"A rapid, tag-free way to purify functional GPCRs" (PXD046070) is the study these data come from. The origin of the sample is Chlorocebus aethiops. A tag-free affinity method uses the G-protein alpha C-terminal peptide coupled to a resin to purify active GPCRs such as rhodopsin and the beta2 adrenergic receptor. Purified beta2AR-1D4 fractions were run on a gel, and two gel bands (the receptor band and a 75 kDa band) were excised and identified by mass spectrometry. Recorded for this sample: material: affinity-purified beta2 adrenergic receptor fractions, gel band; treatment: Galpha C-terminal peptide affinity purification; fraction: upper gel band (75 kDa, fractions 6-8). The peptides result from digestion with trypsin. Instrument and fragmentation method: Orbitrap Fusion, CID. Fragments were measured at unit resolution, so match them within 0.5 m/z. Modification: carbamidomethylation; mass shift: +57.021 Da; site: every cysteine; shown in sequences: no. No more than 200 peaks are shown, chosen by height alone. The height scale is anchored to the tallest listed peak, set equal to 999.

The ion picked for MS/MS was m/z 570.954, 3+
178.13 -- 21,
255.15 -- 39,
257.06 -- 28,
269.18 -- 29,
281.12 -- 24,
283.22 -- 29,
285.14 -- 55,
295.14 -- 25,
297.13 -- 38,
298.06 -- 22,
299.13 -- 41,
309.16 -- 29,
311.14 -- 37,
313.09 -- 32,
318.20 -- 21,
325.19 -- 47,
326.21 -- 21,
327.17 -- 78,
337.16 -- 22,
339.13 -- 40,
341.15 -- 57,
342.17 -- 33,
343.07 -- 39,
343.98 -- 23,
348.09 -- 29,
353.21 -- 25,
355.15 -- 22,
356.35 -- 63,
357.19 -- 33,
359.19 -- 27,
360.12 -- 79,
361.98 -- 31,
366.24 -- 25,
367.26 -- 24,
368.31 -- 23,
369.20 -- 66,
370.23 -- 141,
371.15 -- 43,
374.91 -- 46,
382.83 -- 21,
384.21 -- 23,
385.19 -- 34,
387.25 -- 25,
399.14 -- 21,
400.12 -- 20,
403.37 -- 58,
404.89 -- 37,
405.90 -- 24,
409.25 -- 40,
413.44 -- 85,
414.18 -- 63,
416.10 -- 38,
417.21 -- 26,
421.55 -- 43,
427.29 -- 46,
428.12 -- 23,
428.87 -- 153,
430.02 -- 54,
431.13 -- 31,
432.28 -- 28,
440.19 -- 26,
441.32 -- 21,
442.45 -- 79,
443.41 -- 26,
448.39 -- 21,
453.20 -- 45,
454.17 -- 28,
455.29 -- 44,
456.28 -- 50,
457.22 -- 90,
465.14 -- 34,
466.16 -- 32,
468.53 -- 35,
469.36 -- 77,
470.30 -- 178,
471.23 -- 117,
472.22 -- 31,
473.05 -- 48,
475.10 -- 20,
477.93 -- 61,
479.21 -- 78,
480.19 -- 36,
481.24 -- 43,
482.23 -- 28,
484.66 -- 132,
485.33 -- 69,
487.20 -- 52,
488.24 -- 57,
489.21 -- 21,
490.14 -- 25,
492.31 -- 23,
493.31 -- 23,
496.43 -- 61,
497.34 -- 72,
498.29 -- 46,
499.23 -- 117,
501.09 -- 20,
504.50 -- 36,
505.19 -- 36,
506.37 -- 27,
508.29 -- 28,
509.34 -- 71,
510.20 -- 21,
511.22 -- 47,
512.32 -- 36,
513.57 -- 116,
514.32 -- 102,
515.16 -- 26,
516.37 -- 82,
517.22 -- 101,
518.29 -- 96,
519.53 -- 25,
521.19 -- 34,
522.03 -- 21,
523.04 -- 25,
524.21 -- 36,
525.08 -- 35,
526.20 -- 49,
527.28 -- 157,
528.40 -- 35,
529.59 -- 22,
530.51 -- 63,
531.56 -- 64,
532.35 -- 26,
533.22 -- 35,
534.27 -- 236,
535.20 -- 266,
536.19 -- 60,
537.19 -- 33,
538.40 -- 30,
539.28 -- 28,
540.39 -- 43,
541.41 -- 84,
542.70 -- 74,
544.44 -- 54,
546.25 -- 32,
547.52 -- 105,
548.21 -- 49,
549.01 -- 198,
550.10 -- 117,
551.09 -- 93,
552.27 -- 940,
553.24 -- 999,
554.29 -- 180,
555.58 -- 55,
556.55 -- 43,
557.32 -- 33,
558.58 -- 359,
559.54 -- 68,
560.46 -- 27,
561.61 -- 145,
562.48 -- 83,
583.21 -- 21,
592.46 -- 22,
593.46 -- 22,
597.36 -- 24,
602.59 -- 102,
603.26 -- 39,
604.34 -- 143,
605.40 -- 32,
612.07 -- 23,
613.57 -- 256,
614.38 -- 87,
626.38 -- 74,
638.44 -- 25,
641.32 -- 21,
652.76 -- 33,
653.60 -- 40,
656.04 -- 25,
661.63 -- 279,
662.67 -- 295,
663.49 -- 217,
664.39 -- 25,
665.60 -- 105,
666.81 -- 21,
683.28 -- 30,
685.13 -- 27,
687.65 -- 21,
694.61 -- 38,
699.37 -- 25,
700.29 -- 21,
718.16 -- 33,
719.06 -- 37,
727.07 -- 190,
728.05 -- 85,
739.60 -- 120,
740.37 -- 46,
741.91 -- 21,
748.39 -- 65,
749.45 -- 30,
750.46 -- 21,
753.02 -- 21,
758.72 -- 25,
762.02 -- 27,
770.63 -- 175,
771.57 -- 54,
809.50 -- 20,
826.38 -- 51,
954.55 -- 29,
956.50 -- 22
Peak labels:
457.22,y10(2+)
770.63,y20(2+)
552.27,y22(3+)
385.19,b6
499.23,b8
Peptide call: GGGGGVGGGGAGGGAGGGRSPVR [favoured]